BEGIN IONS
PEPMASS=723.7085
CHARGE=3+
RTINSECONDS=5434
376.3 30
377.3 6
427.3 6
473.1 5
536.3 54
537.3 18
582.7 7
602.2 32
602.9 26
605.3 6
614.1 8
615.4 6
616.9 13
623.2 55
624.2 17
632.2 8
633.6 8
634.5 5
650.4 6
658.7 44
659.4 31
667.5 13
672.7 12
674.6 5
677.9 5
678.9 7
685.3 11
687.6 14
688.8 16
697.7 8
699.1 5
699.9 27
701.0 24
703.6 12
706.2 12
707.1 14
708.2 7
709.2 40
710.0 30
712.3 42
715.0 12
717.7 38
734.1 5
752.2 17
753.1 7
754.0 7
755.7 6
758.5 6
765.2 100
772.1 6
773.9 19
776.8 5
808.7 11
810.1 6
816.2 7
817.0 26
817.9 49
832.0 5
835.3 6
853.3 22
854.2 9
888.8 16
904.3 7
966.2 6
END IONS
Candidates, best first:
* [TMT6plex]-EIAAAMQQMLTESC[Carbamidomethyl]K[TMT6plex] | confident, 99%
Elemental formula: C85[13C]8H159N21[15N]2O29S3; Error: -0.4 ppm; Bonds covered: 9 of 14; Protein match: E3 ubiquitin-protein ligase LRSAM1 (Lrsam1, Q80ZI6); Position in protein: 384-398; Taxon: Mus musculus; Neutral mass: 2168.104 Da
Fragment assignments: 376.3 y1, 536.3 y2, 623.2 y3, 752.2 y4, 853.3 y5, 614.1 b4, 685.3 b5, 816.2 b6, 602.2 b9 2+, 658.7 b10 2+, 709.2 b11 2+, 773.9 b12 2+, 817.9 b13 2+, 835.3 y5-H2O, 717.7 p-H2O 3+, 377.3 y1 isotope, 537.3 y2 isotope, 624.2 y3 isotope, 753.1 y4 isotope, 854.2 y5 isotope

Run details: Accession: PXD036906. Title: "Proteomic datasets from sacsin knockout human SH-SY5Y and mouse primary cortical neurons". The biological source of the sample is Mus musculus. Cleaved with trypsin. Fragmented using CID. Fragments were measured at unit resolution, so match them within 0.5 m/z.